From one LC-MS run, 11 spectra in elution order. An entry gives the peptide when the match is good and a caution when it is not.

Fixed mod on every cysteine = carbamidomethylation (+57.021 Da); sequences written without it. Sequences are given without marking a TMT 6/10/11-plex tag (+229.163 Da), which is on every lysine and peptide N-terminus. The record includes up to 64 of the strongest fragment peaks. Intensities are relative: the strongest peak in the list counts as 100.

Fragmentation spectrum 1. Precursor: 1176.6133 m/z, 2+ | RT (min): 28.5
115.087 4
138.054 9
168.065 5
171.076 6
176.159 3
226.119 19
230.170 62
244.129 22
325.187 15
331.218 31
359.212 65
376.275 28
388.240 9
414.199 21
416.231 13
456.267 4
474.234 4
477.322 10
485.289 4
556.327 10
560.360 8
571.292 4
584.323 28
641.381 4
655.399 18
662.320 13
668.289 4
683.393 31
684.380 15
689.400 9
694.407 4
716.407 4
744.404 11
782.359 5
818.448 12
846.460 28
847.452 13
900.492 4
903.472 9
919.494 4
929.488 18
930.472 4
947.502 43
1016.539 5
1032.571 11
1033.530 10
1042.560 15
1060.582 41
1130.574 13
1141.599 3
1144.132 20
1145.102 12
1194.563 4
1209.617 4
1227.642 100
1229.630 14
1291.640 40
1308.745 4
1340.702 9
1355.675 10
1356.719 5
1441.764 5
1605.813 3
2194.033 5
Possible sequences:
1. EPQVYTLPPSQEEM(ox)TK as its M+1 isotope	0.75
2. EPQVYTLP(ox)PSQEEMTK as its M+1 isotope	0.10
3. EPQVYTLPP(ox)SQEEMTK as its M+1 isotope	0.10
The peaks do not settle the modification site.
Interpreted peaks under the best match:
- int PQ, 226.119
- tag ion, 230.170
- int PQV, 325.187
- a1, 331.218
- b1, 359.212
- y1, 376.275
- b2, 456.267
- y2, 477.322
- a3, 556.327
- y3-CH4SO, 560.360
- b3, 584.323
- a4, 655.399
- int PPSQEE, 668.289
- b4, 683.393
- y4-CH4SO, 689.400
- y5-CH4SO, 818.448
- b5, 846.460
- b6-H2O, 929.488
- b6-NH3, 930.472
- b6, 947.502
- y7-CH4SO, 1033.530
- b7, 1060.582
- y9-CH4SO, 1227.642
- y9, 1291.640
- y11-CH4SO, 1441.764

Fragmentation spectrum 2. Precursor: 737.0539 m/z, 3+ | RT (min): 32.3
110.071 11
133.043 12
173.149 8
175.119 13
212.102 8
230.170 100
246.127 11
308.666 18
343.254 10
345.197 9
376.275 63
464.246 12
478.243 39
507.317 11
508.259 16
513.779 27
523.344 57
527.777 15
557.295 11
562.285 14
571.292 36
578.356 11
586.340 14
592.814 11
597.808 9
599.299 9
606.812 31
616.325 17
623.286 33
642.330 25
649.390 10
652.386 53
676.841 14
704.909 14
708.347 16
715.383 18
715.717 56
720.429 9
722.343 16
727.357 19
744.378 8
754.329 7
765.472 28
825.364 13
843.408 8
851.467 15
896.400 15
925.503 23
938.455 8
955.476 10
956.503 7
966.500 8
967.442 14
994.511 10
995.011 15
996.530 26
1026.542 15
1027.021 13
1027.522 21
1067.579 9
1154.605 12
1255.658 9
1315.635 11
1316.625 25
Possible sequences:
1. DRDQPNVSAACLEFK as its M+1 isotope	0.99
Explained intensity: 56%
Interpreted peaks:
- imm. C(cam), 133.043
- int PN, 212.102
- tag ion, 230.170
- b3 2+, 308.666
- b1, 345.197
- y1, 376.275
- b6 2+, 478.243
- y2, 523.344
- b7 2+, 527.777
- b8-H2O 2+, 562.285
- b8 2+, 571.292
- b9-H2O 2+, 597.808
- b3-NH3, 599.299
- b9 2+, 606.812
- b3, 616.325
- b10 2+, 642.330
- y3, 652.386
- b11 2+, 722.343
- b4-NH3, 727.357
- b4, 744.378
- y4, 765.472
- b13 2+, 843.408
- y5, 925.503
- b6-NH3, 938.455
- b6, 955.476
- y6, 996.530
- y7, 1067.579
- y8, 1154.605

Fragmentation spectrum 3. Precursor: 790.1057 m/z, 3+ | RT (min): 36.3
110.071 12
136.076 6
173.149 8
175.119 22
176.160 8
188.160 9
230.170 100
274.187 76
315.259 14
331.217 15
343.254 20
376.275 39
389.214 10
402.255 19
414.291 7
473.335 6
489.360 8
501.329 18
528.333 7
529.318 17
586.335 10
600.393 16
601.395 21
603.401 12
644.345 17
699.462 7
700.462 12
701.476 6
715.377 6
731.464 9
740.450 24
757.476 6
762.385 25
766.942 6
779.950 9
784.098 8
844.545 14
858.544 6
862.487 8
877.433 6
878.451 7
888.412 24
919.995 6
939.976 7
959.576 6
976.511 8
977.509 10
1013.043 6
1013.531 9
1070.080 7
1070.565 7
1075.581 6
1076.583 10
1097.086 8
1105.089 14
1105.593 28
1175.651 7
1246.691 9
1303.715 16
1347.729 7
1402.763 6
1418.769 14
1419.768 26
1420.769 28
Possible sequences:
1. LADDEDYKDIQNLK as its M+1 isotope	0.99
Explained intensity: 43%
Interpreted peaks:
- imm. Y, 136.076
- tag ion, 230.170
- a1, 315.259
- b1, 343.254
- y1, 376.275
- b2, 414.291
- y2, 489.360
- a3, 501.329
- b3, 529.318
- y3, 603.401
- b4, 644.345
- y4, 731.464
- y8 2+, 740.450
- b9 2+, 762.385
- precursor-NH3 3+, 784.098
- y5, 844.545
- y10 2+, 862.487
- b6, 888.412
- y11 2+, 919.995
- b12 2+, 939.976
- y6, 959.576
- y12 2+, 977.509

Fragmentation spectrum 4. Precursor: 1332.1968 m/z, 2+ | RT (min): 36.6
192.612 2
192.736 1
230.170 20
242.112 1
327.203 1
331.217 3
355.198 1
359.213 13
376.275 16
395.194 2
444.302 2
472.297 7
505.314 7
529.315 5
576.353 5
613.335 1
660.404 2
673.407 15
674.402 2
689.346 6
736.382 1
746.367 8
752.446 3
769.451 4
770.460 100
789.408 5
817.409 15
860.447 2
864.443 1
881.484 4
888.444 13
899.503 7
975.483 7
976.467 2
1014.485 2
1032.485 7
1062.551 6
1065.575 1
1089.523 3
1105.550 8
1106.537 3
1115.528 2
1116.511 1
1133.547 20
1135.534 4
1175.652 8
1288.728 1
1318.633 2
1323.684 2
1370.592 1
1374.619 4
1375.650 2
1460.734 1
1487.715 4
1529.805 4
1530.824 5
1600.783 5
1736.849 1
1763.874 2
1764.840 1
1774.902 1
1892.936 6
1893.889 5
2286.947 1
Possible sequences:
1. ELGCGAASGTPSGILYEPPAEK as its M+1 isotope	0.99
Explained intensity: 83%
Interpreted peaks:
- tag ion, 230.170
- int PSG, 242.112
- a1, 331.217
- int PSGI, 355.198
- b1, 359.213
- y1, 376.275
- int EPPA, 395.194
- a2, 444.302
- b2, 472.297
- y2, 505.314
- b3, 529.315
- y3, 576.353
- y4, 673.407
- b4, 689.346
- b5, 746.367
- y5-H2O, 752.446
- y5, 770.460
- a6, 789.408
- b6, 817.409
- a7, 860.447
- y6-H2O, 881.484
- b7, 888.444
- y6, 899.503
- b8, 975.483
- b9-H2O, 1014.485
- b9, 1032.485
- y7, 1062.551
- a10, 1105.550
- b10-H2O, 1115.528
- b10, 1133.547
- y8, 1175.652
- y9, 1288.728
- b14, 1487.715
- b16, 1763.874
- b17, 1892.936

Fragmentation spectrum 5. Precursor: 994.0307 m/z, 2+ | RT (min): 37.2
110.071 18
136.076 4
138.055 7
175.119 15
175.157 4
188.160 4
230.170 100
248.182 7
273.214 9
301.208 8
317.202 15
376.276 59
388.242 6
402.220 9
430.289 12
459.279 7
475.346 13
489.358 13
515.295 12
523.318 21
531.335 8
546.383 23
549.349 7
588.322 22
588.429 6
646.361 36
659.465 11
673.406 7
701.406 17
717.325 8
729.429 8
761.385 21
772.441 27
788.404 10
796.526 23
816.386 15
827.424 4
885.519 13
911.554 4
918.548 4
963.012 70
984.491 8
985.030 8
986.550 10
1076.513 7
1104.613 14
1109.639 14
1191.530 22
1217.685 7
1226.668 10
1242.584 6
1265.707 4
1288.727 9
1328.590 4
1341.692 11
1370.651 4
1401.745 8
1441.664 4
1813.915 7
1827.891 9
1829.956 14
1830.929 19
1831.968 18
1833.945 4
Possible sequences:
1. SLTN(deam)DWEDHLAVK	0.99
Explained intensity: 45%
Interpreted peaks:
- imm. H, 110.071
- tag ion, 230.170
- b1, 317.202
- y1, 376.276
- b2, 430.289
- y2, 475.346
- b3, 531.335
- y3, 546.383
- b4, 646.361
- y4, 659.465
- b5, 761.385
- y5, 796.526
- y12-NH3 2+, 827.424
- y6, 911.554
- precursor-H2O 2+, 985.030
- b7, 1076.513
- b8, 1191.530
- y8, 1226.668
- b9, 1328.590
- y9, 1341.692
- b10, 1441.664

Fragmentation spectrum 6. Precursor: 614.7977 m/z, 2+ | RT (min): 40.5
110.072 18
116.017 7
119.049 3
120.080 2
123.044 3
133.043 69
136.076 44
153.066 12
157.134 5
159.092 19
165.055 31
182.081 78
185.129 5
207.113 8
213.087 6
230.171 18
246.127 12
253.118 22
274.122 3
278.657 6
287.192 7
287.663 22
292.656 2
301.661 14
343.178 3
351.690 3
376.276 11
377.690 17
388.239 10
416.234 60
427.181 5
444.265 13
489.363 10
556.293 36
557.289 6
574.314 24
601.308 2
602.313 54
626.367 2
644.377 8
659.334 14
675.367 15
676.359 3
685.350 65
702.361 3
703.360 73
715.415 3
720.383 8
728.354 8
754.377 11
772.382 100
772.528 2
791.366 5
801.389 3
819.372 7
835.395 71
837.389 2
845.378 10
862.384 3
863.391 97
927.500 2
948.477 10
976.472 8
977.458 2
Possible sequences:
1. GEWTCIAY	0.99
Explained intensity: 65%
Interpreted peaks:
- imm. C(cam), 133.043
- imm. Y, 136.076
- int IA-CO, 157.134
- imm. W, 159.092
- y1, 182.081
- int IA, 185.129
- tag ion, 230.171
- int CI-CO, 246.127
- y2, 253.118
- int CI, 274.122
- b1, 287.192
- a2, 388.239
- b2, 416.234
- a3, 574.314
- b3, 602.313
- a4, 675.367
- b4-H2O, 685.350
- b4, 703.360
- a5, 835.395
- b5-H2O, 845.378
- b5, 863.391
- a6, 948.477
- b6, 976.472

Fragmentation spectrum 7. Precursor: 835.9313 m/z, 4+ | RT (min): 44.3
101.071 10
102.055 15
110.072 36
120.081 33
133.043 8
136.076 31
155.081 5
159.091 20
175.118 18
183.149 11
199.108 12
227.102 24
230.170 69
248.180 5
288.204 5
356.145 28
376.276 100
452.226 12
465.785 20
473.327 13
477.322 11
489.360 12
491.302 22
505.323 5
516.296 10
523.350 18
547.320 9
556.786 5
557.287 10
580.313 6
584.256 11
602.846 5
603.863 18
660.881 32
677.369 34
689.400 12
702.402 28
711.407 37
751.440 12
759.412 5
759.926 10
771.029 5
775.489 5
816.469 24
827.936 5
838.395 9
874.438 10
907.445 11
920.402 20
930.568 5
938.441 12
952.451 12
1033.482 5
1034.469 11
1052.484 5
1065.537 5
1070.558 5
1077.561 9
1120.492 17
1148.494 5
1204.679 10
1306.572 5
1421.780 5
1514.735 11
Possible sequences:
1. KLDDYLNTPLPEEIDANTCGEDK as its M+3 isotope	0.90
2. KLDDYLNTPLPEEIDAN(deam)TCGEDK as its M+2 isotope	0.05
The extra dalton could be deamidation or an isotope peak.
Explained intensity: 57%
Interpreted peaks under the best match:
- imm. E, 102.055
- imm. C(cam), 133.043
- imm. Y, 136.076
- int TP, 199.108
- int PE, 227.102
- tag ion, 230.170
- int PEE, 356.145
- y1, 376.276
- b4 2+, 465.785
- y2, 491.302
- b5 2+, 547.320
- int PEEID, 584.256
- b6 2+, 603.863
- b7 2+, 660.881
- y4, 677.369
- b8-H2O 2+, 702.402
- b8 2+, 711.407
- b9 2+, 759.926
- b10 2+, 816.469
- b4, 930.568
- y6, 938.441
- y7-H2O, 1034.469
- y7, 1052.484
- b8, 1421.780

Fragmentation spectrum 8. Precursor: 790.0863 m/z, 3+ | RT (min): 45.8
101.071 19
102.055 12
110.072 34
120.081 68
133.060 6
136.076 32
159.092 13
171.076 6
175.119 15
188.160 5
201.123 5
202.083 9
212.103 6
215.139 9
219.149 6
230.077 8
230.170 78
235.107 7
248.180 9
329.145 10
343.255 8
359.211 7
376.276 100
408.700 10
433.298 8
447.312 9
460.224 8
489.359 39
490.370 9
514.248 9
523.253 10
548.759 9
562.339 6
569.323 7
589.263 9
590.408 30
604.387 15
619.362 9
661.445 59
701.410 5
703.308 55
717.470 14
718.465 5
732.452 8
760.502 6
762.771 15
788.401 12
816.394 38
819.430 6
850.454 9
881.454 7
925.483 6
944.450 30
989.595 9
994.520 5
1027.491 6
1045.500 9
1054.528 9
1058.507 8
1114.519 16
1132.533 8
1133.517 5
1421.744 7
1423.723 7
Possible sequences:
1. DDENLQTSFVDNVATLK as its M+1 isotope	0.99
Explained intensity: 62%
Interpreted peaks:
- imm. Q, 101.071
- imm. E, 102.055
- imm. F, 120.081
- int DN-CO, 202.083
- int TL, 215.139
- int DN, 230.077
- tag ion, 230.170
- int SF, 235.107
- int VDN, 329.145
- y1, 376.276
- b2, 460.224
- y2, 489.359
- b3, 589.263
- y3, 590.408
- y4, 661.445
- b4, 703.308
- a5, 788.401
- b5, 816.394
- b6, 944.450
- b7-H2O, 1027.491
- b7, 1045.500
- b8-H2O, 1114.519
- b8, 1132.533

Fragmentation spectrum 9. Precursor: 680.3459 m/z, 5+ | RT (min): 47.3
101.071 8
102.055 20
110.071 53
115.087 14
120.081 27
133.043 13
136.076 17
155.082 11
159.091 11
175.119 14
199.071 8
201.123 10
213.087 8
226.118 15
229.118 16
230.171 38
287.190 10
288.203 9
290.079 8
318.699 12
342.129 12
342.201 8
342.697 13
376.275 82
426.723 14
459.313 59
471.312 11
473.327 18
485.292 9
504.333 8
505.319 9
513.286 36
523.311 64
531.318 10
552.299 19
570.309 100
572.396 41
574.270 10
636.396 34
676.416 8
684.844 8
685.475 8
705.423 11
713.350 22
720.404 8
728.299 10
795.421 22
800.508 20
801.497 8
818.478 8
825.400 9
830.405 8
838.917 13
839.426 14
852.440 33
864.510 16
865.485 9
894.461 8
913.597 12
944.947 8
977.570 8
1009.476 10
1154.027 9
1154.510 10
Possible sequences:
1. GPEGPQGPPGHQGPPGPDECEILDIIM(ox)K as its M+1 isotope	0.99
Explained intensity: 76%
Interpreted peaks:
- imm. Q, 101.071
- imm. E, 102.055
- imm. H, 110.071
- imm. C(cam), 133.043
- int GP, 155.082
- int LD-CO, 201.123
- int PD, 213.087
- int PQ, 226.118
- int LD, 229.118
- tag ion, 230.171
- b1, 287.190
- int EC, 290.079
- y3 2+, 318.699
- int PDE, 342.129
- int ILD, 342.201
- y1, 376.275
- y2-CH4SO, 459.313
- a3, 485.292
- b3, 513.286
- y2, 523.311
- b4-H2O, 552.299
- b4, 570.309
- y3-CH4SO, 572.396
- int PPGHQG, 574.270
- y3, 636.396
- b12 2+, 684.844
- y4-CH4SO, 685.475
- b13 2+, 713.350
- b6, 795.421
- y5-CH4SO, 800.508
- b16-NH3 2+, 830.405
- b16 2+, 838.917
- b16 2+ M+1, 839.426
- b7, 852.440
- y5, 864.510
- y6-CH4SO, 913.597
- b18 2+, 944.947
- b19 2+, 1009.476
- b21 2+, 1154.027

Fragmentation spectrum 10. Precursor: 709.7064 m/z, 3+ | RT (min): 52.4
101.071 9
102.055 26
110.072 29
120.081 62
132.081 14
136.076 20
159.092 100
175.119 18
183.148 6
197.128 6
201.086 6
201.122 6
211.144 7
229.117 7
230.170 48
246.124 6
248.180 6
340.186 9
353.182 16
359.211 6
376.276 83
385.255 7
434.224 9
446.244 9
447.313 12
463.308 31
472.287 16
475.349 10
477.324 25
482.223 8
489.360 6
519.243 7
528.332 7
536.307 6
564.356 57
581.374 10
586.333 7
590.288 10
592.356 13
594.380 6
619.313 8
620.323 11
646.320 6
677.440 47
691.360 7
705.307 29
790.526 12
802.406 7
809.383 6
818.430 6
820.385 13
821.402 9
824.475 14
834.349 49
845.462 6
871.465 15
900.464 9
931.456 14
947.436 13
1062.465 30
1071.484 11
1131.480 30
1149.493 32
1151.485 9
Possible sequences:
1. CEADELDSWLLSTK as its M+2 isotope	0.99
Explained intensity: 53%
Interpreted peaks:
- imm. E, 102.055
- imm. W, 159.092
- int EA, 201.086
- int LS, 201.122
- int LD, 229.117
- tag ion, 230.170
- y1, 376.276
- y2, 477.324
- b2, 519.243
- y3, 564.356
- y4, 677.440
- b4, 705.307
- y5, 790.526
- b5, 834.349
- b6, 947.436
- b7, 1062.465
- b8-H2O, 1131.480
- b8, 1149.493

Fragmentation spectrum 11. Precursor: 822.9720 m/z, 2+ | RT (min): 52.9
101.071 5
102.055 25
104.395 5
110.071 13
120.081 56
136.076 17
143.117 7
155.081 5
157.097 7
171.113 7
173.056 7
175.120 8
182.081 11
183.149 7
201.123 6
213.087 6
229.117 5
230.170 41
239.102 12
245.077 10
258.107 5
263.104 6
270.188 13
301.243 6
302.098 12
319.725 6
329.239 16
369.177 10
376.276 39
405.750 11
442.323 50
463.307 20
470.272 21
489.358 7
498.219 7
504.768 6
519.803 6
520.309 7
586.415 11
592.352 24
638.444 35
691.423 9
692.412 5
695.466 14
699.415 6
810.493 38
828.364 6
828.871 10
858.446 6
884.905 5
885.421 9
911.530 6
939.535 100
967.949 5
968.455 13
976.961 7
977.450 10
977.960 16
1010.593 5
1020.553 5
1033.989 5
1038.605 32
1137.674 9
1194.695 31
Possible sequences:
1. VLPVGDEVVGIVGY	0.99
Explained intensity: 50%
Interpreted peaks:
- imm. E, 102.055
- imm. Y, 136.076
- y1, 182.081
- tag ion, 230.170
- y2, 239.102
- a1, 301.243
- int GDE, 302.098
- b1, 329.239
- int PVGD, 369.177
- b2, 442.323
- int PVGDE, 498.219
- b4, 638.444
- b5, 695.466
- b6, 810.493
- b7, 939.535
- b8, 1038.605
- b9, 1137.674
- b10, 1194.695

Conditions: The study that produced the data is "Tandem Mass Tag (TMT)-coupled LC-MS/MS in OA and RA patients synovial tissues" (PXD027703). Sample organism: Homo sapiens. Quantitative proteomics comparing synovial tissue from rheumatoid arthritis and osteoarthritis patients undergoing joint replacement. Patient samples were pooled into three groups per disease, TMT-labelled, combined into one multiplex and fractionated by high pH reversed phase; each run is one fraction of the mixed sample. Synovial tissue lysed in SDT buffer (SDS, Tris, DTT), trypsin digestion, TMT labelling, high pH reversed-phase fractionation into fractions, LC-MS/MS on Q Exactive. Proteins were proteolysed with trypsin. The instrument in this experiment was Q Exactive; ions were fragmented by HCD.